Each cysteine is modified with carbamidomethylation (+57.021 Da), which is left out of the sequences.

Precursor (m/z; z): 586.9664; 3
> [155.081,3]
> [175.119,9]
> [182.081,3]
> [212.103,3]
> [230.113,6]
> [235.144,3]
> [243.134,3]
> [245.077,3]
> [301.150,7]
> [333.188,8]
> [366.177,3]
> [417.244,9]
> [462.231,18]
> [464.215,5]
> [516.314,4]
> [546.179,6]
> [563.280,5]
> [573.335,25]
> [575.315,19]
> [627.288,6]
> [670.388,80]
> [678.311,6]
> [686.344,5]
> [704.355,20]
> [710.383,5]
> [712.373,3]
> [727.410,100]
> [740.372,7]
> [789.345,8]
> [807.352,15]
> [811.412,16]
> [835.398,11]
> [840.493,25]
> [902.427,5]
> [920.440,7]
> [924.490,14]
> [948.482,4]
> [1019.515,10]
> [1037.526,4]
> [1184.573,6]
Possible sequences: {"FNLDHIALMEIETGR": "firm, 99%"}
Backbone bonds with an ion: 9 of 14 | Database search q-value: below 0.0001 | Precursor neutral mass: 1757.877 Da | Stretches of unproven order: F1-H5, T13-G14
Assignments:
- y1, 175.12
- y3, 333.19
- internal LDH, 366.18
- y4, 462.23
- y5, 575.32
- b5, 627.29
- y6-18, 686.34
- y6, 704.36
- a6, 712.37
- b6, 740.37
- b7, 811.41
- y7, 835.40
- b8, 924.49
- y8, 948.48
- y9, 1019.52
- b9-18, 1037.53
- b10, 1184.57

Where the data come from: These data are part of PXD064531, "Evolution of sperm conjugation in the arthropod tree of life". The sample: organism: Cuerna striata; material: spermatostyles (pooled from several males); extract: SDS-PAGE gel slice, in-gel tryptic digest; fraction: gel slice 2. The digesting enzyme was trypsin. MS/MS acquired on Orbitrap Fusion Lumos.